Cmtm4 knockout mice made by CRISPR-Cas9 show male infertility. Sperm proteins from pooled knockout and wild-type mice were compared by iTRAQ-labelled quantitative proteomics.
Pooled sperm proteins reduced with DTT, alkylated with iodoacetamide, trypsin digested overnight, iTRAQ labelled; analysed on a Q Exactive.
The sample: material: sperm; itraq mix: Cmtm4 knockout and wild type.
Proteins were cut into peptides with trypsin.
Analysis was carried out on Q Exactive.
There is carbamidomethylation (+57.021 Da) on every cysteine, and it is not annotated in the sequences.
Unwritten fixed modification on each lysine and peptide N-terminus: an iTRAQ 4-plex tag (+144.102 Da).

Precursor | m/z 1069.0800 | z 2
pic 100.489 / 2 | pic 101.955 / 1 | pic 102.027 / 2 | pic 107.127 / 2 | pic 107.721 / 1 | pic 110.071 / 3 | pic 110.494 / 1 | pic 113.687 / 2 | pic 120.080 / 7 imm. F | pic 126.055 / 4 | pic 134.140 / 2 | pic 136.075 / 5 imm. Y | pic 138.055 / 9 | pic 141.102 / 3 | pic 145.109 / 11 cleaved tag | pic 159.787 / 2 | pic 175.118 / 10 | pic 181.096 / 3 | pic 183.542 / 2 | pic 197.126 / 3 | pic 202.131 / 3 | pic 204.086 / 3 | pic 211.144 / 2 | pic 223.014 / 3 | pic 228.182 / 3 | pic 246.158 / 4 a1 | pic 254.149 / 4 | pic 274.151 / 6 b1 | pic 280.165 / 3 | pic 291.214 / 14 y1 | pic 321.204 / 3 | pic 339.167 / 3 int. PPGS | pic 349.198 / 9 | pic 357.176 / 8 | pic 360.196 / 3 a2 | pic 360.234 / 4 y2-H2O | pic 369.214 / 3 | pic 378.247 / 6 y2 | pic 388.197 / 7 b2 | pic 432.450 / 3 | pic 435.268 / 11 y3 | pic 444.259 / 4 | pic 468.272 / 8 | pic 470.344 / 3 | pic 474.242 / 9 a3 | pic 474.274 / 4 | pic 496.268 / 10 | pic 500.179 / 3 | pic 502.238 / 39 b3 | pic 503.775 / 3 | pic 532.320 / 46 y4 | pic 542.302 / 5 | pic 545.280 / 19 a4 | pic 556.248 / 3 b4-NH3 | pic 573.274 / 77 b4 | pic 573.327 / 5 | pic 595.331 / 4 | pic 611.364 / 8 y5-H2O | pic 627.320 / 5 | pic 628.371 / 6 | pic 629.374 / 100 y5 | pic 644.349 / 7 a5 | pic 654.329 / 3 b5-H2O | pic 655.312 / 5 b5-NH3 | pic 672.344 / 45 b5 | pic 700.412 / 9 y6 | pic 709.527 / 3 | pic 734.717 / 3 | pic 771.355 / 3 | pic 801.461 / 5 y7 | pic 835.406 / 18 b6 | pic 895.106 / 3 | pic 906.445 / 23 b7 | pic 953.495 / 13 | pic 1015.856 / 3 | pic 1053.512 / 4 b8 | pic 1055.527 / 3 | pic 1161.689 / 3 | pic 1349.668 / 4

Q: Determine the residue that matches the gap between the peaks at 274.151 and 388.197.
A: That is a gap of 114.046, so it matches asparagine (N) (residue mass 114.043).

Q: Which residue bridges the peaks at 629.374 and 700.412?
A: The distance between the peaks is 71.038, which fits the residue mass of alanine (A), 71.037.

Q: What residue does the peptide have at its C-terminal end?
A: K, that is, lysine.

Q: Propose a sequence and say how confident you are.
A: ENNAVYAFLGLTAPPGSK (very strong, 99%)

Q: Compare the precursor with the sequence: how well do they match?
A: Theoretical m/z = 1069.0802, thus error = -0.2 ppm.